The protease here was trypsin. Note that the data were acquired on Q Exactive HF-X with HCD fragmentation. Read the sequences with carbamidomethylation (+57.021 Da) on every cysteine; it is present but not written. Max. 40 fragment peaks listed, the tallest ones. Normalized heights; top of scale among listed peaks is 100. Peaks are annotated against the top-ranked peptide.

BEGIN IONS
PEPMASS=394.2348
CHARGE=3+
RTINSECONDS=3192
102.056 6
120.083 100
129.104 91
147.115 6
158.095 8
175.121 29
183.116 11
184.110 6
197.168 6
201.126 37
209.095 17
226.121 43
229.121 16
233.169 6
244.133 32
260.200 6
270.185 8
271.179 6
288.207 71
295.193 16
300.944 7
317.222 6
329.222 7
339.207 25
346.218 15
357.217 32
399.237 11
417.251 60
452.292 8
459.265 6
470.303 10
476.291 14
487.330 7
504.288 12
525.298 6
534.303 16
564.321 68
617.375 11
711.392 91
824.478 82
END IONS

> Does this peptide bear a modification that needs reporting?
Modifications to report: none.

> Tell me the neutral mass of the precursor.
Subtract 1.00728 from the m/z and multiply the result by 3: 1179.683 Da.

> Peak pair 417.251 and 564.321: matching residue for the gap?
That is a gap of 147.070, so it matches phenylalanine (F) (residue mass 147.068).

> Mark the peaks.
102.06 imm E | 120.08 imm F | 158.10 y1-NH3 | 175.12 y1 | 201.13 a2 | 229.12 b2 | 244.13 DK internal | 271.18 y2-NH3 | 288.21 y2 | 329.22 a3 | 339.21 b3-H2O | 357.22 b3 | 399.24 y3-H2O | 417.25 y3 | 452.29 b4-H2O | 470.30 b4 | 504.29 DKLF internal | 525.30 y8-H2O++ | 534.30 y8++ | 564.32 y4 | 617.38 b5 | 711.39 y5 | 824.48 y6

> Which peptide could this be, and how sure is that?
LDKLFFELR
Chance of being right: 0.99
Close rivals: none in contention

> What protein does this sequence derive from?
Metal-dependent carboxypeptidase (MX635_11445, A0AAW8REU4, Carnobacterium divergens), residues 169 to 177; the same sequence is also encoded elsewhere (other genes: 1).

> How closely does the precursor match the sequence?
The theoretical m/z is 394.2290, which gives an error of +14.7 ppm.

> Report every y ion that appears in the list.
y1, y2, y3, y4, y5, y6 and y8.

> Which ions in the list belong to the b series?
b2, b3, b4 and b5.